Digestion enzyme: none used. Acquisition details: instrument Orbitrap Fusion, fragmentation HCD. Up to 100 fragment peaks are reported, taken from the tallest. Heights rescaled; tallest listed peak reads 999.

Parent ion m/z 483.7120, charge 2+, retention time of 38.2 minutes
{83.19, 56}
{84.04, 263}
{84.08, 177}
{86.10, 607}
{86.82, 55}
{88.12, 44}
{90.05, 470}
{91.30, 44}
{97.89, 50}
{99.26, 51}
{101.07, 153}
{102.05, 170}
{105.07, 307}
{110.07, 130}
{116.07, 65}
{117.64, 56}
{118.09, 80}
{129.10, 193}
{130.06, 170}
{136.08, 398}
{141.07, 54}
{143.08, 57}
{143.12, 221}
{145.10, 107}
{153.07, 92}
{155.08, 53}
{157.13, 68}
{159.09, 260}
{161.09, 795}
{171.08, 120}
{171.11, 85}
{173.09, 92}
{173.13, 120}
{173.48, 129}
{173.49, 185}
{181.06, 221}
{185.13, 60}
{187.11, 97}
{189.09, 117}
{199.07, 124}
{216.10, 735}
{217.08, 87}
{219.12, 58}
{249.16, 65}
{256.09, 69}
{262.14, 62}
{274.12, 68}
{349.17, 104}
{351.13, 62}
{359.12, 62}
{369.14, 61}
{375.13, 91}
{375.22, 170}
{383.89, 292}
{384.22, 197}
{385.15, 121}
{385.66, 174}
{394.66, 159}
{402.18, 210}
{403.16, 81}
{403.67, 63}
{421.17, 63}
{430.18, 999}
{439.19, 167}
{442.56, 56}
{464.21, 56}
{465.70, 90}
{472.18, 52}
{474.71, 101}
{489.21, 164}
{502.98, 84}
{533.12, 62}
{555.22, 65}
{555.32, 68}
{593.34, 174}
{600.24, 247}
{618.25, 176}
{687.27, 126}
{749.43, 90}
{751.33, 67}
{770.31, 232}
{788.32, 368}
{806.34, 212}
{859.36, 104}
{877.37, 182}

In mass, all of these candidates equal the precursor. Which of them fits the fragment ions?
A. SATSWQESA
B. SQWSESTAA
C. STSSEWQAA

B

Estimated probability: 99%
Labelled peaks: imm. E-H2O at 84.04, y1+ at 90.05, imm. Q at 101.07, imm. E at 102.05, y2-H2O+ at 143.08, imm. W at 159.09, y2+ at 161.09, b2-NH3+ at 199.07, b2+ at 216.10, y3+ at 262.14, y4+ at 349.17, b3-NH3+ at 385.15, b3+ at 402.18, internal-WSE at 403.16, b4-NH3+ at 472.18, prec-H2O++ at 474.71, b4+ at 489.21, b5-H2O+ at 600.24, b5+ at 618.25, b6-H2O+ at 687.27, y7+ at 751.33, b7-H2O+ at 788.32, b8-H2O+ at 859.36, b8+ at 877.37